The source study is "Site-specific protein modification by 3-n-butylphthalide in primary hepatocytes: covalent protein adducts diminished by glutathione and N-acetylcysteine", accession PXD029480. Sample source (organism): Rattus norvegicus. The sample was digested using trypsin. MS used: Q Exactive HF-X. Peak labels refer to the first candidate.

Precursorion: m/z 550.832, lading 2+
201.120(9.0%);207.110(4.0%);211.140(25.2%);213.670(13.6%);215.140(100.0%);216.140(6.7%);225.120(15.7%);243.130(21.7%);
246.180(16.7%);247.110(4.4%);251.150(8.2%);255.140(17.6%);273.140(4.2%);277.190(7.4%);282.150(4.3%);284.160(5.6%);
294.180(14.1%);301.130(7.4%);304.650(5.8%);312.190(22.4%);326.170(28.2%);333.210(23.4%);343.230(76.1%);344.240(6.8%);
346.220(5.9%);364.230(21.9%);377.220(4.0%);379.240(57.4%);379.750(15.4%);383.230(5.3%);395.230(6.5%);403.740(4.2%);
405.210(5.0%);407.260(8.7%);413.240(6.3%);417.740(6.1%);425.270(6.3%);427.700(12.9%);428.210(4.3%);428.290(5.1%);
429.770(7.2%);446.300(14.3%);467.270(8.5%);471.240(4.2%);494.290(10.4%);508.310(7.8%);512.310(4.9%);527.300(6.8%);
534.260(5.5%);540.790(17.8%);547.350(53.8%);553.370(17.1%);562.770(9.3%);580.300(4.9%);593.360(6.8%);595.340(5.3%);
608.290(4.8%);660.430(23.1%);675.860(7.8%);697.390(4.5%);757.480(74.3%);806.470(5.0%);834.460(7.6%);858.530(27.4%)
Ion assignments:
| m/z | ion |
|---|---|
| 246.180 | y2 |
| 333.210 | y3 |
| 446.300 | y4 |
| 547.350 | y5 |
| 660.430 | y6 |
| 757.480 | y7 |
| 379.240 | y7^2 |
| 858.530 | y8 |
| 429.770 | y8^2 |
| 243.130 | b2 |
| 428.290 | y4-H2O |
| 225.120 | b2-H2O |
| 326.170 | b3-H2O |
| 215.140 | a2 |
| 294.180 | ITP-H2O internal |
| 312.190 | ITP internal |
| 413.240 | TPIT internal |
| 512.310 | PITIS internal |
Candidate peptides:
1. EITPITISVK (confidence 0.99)
Share of listed intensity explained: 54%; Backbone bonds with an ion: 7 of 9; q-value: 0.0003; Taxon: Rattus norvegicus; Neutral mass: 1099.649 Da; Residues whose order the peaks leave open: E1-I2, V9-K10